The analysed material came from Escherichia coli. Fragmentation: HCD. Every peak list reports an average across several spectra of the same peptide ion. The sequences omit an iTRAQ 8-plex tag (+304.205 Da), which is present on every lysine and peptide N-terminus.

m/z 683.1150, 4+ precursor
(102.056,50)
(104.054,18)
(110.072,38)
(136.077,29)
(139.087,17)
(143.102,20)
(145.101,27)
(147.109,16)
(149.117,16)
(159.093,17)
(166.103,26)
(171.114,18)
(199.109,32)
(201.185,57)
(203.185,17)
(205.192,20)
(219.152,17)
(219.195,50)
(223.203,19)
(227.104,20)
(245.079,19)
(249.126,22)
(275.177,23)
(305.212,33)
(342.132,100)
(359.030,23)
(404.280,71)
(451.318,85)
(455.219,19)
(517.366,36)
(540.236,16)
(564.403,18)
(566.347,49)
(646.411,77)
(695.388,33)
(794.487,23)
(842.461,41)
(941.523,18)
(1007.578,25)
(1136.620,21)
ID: VLEFVDEPTPEDIVFEDK, 99%
PTMs: only the fixed ones
Explained intensity: 53%
Protein's organism: Escherichia coli
Marked peaks:
  102.056 immonium E
  305.212 tag ion
  342.132 int(DEP)
  404.280 b1
  451.318 y1
  455.219 int(PEDI)
  517.366 b2
  540.236 int(PTPED)
  566.347 y2
  646.411 b3
  695.388 y3
  842.461 y4
  941.523 y5
  1007.578 b6
  1136.620 b7